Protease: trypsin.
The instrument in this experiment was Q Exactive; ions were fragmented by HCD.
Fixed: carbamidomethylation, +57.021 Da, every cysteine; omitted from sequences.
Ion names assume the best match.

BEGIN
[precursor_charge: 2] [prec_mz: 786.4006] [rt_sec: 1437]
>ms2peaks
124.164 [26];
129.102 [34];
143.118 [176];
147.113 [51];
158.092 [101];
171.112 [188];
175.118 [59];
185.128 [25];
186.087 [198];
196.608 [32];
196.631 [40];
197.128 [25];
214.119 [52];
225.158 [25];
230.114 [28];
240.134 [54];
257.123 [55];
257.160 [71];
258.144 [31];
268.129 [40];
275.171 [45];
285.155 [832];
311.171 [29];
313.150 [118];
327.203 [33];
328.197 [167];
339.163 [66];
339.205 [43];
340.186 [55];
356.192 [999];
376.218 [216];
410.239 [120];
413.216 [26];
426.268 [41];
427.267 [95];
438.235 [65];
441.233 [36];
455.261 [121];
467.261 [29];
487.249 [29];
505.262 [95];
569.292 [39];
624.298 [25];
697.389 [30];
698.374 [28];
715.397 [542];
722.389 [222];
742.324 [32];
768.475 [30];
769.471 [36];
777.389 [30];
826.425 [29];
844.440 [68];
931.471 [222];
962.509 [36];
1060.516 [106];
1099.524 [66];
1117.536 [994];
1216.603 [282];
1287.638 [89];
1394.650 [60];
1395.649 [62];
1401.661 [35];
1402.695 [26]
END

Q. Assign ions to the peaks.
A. y1-H2O = 129.102, a2 = 143.118, y1 = 147.113, internal NA-CO = 158.092, b2 = 171.112, internal NA = 186.087, internal VN = 214.119, internal TQ = 230.114, a3 = 257.160, y2-NH3 = 258.144, b3-NH3 = 268.129, y2 = 275.171, b3 = 285.155, a4 = 328.197, b4-NH3 = 339.163, internal EPL = 340.186, b4 = 356.192, y3 = 376.218, a5 = 427.267, b5-NH3 = 438.235, internal PLET = 441.233, b5 = 455.261, y4-H2O = 487.249, y4 = 505.262, internal PLETQ = 569.292, b7-NH3 = 624.298, y6-H2O = 697.389, y6-NH3 = 698.374, y6 = 715.397, p-H2O++ = 777.389, y7-H2O = 826.425, y7 = 844.440, y8 = 931.471, y9 = 1060.516, y10-H2O = 1099.524, y10 = 1117.536, y11 = 1216.603, y12 = 1287.638

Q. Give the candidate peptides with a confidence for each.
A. AVNAVGESEPLETQK
Estimated confidence: near certain, 99%

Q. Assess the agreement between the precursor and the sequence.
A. Using the theoretical m/z of 786.3992, one obtains an error of +1.8 ppm.